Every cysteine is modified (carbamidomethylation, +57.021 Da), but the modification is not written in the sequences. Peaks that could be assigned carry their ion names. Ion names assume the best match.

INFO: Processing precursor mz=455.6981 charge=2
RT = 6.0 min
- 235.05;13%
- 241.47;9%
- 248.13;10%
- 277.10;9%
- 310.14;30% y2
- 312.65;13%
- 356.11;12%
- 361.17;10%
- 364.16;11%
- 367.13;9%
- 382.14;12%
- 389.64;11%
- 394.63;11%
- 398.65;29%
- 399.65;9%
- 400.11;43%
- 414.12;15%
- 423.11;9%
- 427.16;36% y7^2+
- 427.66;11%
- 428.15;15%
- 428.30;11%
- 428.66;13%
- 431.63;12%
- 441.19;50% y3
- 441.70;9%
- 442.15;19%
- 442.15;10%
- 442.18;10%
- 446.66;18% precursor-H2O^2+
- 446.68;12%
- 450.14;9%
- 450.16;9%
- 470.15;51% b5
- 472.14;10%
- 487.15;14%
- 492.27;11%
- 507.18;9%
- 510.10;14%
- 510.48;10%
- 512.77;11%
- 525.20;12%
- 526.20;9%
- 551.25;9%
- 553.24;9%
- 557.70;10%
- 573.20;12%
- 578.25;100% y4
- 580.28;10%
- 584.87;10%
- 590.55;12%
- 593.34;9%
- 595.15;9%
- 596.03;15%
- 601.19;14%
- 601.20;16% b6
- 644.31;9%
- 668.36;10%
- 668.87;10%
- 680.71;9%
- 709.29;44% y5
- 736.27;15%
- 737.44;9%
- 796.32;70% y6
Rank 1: GGSMHMYK
Confidence in the match: 0.99
Monoisotopic mass: 909.3837 Da
Precursor error: -2.2 ppm
Protein match: Pyruvate dehydrogenase E1 component subunit alpha (pdh, Q6KCM1)
Order taken from the database: Y7-K8

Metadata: Taxon: Euglena gracilis. Recorded for this sample: strain: NIES-48; material: cells; treatment: aerobic; medium: nitrogen-free modified Cramer-Myers medium pH 3.5; extract: K-epsilon-GG ubiquitin remnant peptide enrichment; method: timsTOF HT, 60 min gradient, DDA. The protein sample was treated with trypsin for digestion. Fragment m/z values are accurate only to about 0.5.